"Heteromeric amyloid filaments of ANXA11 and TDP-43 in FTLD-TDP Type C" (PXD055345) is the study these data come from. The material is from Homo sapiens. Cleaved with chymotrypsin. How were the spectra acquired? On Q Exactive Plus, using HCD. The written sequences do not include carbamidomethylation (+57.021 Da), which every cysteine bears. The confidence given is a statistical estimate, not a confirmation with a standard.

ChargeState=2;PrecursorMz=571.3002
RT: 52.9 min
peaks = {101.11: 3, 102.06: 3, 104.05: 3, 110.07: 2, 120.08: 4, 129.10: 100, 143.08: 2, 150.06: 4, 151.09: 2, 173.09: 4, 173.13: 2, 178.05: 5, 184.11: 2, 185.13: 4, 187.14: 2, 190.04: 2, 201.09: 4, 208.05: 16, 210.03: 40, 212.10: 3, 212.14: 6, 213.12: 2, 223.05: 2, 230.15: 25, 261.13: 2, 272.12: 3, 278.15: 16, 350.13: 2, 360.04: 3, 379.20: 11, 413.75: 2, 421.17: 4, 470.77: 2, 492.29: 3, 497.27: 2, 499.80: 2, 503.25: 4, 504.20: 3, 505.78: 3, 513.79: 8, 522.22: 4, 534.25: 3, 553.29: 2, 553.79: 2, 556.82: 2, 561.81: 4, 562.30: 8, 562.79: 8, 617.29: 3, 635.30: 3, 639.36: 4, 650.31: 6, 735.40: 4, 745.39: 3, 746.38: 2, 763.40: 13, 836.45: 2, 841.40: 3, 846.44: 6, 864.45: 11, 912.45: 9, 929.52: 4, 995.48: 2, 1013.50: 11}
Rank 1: KTASDFITKM
P(correct): 99%
Competing matches: none
PTMs: none
Calculated monoisotopic mass: 1140.5849 Da
Intensity explained: 41%
Backbone bonds with an ion: 7 of 9
Protein: Gelsolin (GSN, P06396)
Location: 360-369
Cleavage: one end was not made by the enzyme
Annotated peaks: [(150.06, "y1"), (278.15, "y2"), (379.20, "y3"), (492.29, "y4"), (639.36, "y5"), (912.45, "y8"), (1013.50, "y9"), (230.15, "b2"), (503.25, "b5"), (650.31, "b6"), (763.40, "b7"), (864.45, "b8"), (261.13, "y2-NH3"), (995.48, "y9-H2O"), (212.14, "b2-H2O"), (213.12, "b2-NH3"), (745.39, "b7-H2O"), (846.44, "b8-H2O"), (101.11, "a1"), (735.40, "a7"), (836.45, "a8"), (562.30, "prec-H2O++"), (562.79, "prec-NH3++"), (350.13, "int. SDF"), (421.17, "int. ASDF"), (104.05, "M immonium"), (120.08, "F immonium")]